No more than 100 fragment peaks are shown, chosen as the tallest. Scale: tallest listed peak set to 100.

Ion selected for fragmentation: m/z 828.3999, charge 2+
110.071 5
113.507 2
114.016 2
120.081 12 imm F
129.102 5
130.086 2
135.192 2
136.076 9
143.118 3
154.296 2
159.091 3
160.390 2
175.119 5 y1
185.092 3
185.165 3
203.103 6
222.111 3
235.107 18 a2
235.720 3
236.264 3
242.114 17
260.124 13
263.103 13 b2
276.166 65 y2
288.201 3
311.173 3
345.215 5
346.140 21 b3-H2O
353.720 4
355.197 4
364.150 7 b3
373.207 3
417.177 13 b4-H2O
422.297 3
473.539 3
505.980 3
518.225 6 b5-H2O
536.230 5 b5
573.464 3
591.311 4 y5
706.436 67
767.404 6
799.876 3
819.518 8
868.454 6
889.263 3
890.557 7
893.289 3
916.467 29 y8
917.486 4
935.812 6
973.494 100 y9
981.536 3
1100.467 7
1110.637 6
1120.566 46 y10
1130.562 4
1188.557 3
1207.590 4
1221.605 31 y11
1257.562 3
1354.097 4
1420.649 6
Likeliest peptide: DFTATFGPLDSLN(+0.98)TR (near certain)
Modifications: deamidation on N13
Monoisotopic mass: 1654.7839 Da
Bond coverage: 9 of 14
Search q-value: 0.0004
Protein's organism: Homo sapiens
Neutral mass: 1654.785 Da
Order taken from the database: D1-F2, P8-D10, S11-N13

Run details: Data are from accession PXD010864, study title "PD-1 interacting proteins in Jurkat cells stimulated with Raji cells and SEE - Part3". The sample was sourced from Homo sapiens. Recorded for this sample: strain: Jurkat T cells with Raji B cells; material: cell lysate; extract: Strep-Tactin affinity purification of PD-1 complexes. Enzyme used for proteolysis: trypsin. The data come from Orbitrap Fusion Lumos. The software merged each recognised isotope cluster into one peak at charge 1.